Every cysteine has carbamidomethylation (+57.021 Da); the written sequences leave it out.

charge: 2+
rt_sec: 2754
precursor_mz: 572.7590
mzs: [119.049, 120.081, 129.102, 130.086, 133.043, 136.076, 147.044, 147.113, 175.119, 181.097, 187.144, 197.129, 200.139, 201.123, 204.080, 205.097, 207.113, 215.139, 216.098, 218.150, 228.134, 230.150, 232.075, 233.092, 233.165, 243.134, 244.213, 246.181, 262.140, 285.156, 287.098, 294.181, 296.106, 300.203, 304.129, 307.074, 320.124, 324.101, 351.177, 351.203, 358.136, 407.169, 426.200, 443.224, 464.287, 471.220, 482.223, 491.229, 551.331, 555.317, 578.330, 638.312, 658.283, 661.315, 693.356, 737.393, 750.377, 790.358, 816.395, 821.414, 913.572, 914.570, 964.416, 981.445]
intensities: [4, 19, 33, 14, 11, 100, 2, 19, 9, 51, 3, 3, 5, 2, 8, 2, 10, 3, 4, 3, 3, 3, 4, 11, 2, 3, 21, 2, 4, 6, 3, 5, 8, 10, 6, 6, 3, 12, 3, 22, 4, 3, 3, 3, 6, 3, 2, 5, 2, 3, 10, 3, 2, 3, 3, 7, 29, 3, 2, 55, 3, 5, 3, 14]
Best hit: YCAGDNIGFK
Confidence: 99%
Alternative assignments: nothing close
Modified residues: only the fixed ones
Elemental formula: C50H73N13O16S
Monoisotopic mass: 1143.5019 Da
Share of listed intensity explained: 65%
Backbone bonds with an ion: 9 of 9
Residues whose order the peaks leave open: none
Fragment ions: 120.081 = imm. F, 129.102 = y1-H2O, 130.086 = y1-NH3, 133.043 = imm. C(cam), 136.076 = imm. Y, 147.113 = y1, 200.139 = int NI-CO, 204.080 = int CA-CO, 205.097 = int GF, 228.134 = int NI, 232.075 = int CA, 285.156 = int NIG, 287.098 = int GDN, 294.181 = y2, 296.106 = a2, 324.101 = b2, 351.203 = y3, 358.136 = int AGDN, 464.287 = y4, 482.223 = y9-H2O 2+, 491.229 = y9 2+, 578.330 = y5, 693.356 = y6, 750.377 = y7, 821.414 = y8, 964.416 = y9-NH3, 981.445 = y9

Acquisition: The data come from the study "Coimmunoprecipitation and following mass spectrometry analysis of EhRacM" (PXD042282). The sample derives from Entamoeba histolytica HM-1:IMSS. Sample conditions: strain: HM-1:IMSS; material: trophozoites; genotype: HA-EhRacM overexpression; treatment: DSP crosslinking; medium: BIS medium; extract: anti-HA co-immunoprecipitation eluate. Protease: trypsin. For these measurements the instrument was Orbitrap Fusion Lumos.